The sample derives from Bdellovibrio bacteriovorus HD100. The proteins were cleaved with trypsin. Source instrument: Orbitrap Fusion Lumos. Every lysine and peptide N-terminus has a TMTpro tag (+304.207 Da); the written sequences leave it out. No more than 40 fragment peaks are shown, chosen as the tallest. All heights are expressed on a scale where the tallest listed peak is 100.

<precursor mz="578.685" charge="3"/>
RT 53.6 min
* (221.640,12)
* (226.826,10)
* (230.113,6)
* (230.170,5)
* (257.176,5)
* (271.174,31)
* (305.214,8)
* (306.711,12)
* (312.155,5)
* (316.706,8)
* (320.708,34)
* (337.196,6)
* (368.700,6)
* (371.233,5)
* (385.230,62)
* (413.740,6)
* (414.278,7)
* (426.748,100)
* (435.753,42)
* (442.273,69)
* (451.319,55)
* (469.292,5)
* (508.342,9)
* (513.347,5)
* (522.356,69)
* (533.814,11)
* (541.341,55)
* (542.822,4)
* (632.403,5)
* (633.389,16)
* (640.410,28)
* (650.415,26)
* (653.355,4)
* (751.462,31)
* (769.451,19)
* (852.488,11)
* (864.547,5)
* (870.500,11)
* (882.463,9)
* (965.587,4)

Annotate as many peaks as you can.
451.319 (y1 +K); 522.356 (y2 +A); 650.415 (y3 +Q); 751.462 (y4 +T); 864.547 (y5 +L); 965.587 (y6 +T); 442.273 (b1 +H); 221.640 (b1++); 541.341 (b2 +V); 271.174 (b2++); 640.410 (b3 +V); 320.708 (b3++); 769.451 (b4 +E); 385.230 (b4++); 870.500 (b5 +T); 435.753 (b5++); 542.822 (b7++ +LT); 632.403 (y3-H2O); 633.389 (y3-NH3); 852.488 (b5-H2O); 426.748 (b5-H2O++); 533.814 (b7-H2O++); 414.278 (a1); 513.347 (a2); 230.113 (int(TQ)); 305.214 (tag ion)

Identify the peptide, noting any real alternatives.
HVVETLTQAK, almost certain, 99%

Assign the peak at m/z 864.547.
m/z 864.547: y5, the last 5 residues (LTQAK), charge 1+.

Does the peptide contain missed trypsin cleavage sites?
None.

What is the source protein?
mannose-1-phosphate guanylyltransferase (manC, Q6MJ44), residues 336 to 345.

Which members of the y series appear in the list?
y1, y2, y3, y4, y5 and y6.